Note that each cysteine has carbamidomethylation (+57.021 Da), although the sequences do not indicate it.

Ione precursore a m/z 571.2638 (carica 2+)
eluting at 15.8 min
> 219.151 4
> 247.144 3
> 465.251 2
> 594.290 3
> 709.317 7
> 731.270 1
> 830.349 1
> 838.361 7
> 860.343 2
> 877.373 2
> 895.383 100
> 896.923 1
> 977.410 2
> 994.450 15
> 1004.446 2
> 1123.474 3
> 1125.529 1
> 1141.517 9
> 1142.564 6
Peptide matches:
1. FVGEDENGFK (99%)
Monoisotopic mass: 1140.5088 Da | Precursor mass error: +3.8 ppm | Backbone bonds with an ion: 6 of 9 | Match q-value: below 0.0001 | Protein match: NADH dehydrogenase [ubiquinone] 1 alpha subcomplex subunit 12 (AM587_10006796, W2LRD3) | Residues: 68-77 | Protein's organism: Phytophthora nicotianae | Neutral mass: 1140.513 Da | Residues whose order the peaks leave open: N7-K10
Marked peaks: 219.151 = a2; 247.144 = b2; 465.251 = y4; 594.290 = y5; 709.317 = y6; 838.361 = y7; 877.373 = y8-H2O; 895.383 = y8; 977.410 = b9-H2O; 994.450 = y9; 1141.517 = p

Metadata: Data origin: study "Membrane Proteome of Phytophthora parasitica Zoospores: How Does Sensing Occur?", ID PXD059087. Sample source (organism): Phytophthora nicotianae. Sample details: material: zoospore flagella membrane fraction; time: zoospore stage; medium: V8 liquid medium, then 2% water agar for 7 days, zoospores released in water; extract: membrane-enriched (Mem-PER), SDS-PAGE gel band in-gel tryptic digest. Proteolysis: trypsin. These spectra were measured on timsTOF Pro.